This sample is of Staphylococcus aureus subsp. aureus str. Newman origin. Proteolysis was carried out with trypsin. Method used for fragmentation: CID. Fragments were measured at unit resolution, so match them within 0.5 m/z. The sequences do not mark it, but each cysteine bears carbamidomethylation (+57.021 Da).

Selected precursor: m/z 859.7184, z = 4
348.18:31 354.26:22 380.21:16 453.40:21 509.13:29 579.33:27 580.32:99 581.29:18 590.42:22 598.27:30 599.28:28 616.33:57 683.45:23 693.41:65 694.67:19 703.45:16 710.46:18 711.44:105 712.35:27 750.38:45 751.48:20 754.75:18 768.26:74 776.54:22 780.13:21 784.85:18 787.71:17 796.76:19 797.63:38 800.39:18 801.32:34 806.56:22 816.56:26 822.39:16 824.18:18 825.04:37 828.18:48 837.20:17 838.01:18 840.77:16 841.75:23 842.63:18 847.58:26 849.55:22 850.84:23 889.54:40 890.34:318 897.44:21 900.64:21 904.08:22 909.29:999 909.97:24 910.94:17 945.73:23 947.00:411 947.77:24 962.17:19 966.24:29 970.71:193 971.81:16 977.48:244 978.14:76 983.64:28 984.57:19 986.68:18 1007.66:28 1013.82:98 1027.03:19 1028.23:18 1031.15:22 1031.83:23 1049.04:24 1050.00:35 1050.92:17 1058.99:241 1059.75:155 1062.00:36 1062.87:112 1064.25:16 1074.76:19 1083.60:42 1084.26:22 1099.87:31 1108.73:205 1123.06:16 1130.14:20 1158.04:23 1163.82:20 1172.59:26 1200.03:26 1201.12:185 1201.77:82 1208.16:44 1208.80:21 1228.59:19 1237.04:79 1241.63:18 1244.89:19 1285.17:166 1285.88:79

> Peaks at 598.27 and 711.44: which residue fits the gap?
A residue mass of 113.08, that of leucine or isoleucine (L/I), matches the observed gap of 113.17.

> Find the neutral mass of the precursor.
Taking the proton mass 1.00728 off the m/z and then multiplying by 4 gives 3434.844 Da.

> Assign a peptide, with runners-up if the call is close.
SYFEALGVPAGQVYPIAYEK(+8)DAIELIADK(+8)IK(+8) - 99%

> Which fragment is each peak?
580.32 -> b(5)-H2O; 581.29 -> b(5)-H2O M+1; 590.42 -> y(5); 598.27 -> b(5); 693.41 -> b(6)-H2O; 711.44 -> b(6); 712.35 -> b(6) M+1; 750.38 -> b(7)-H2O; 751.48 -> b(7)-H2O M+1; 816.56 -> y(7); 849.55 -> b(8)-H2O; 890.34 -> y(24)^3+; 909.29 -> y(25)^3+; 945.73 -> y(8); 947.00 -> y(26)^3+; 970.71 -> y(27)^3+; 977.48 -> y(17)^2+; 1013.82 -> y(28)^3+; 1058.99 -> y(9) or y(18)^2+; 1062.87 -> y(29)^3+; 1108.73 -> y(19)^2+; 1201.12 -> y(21)^2+; 1285.17 -> y(23)^2+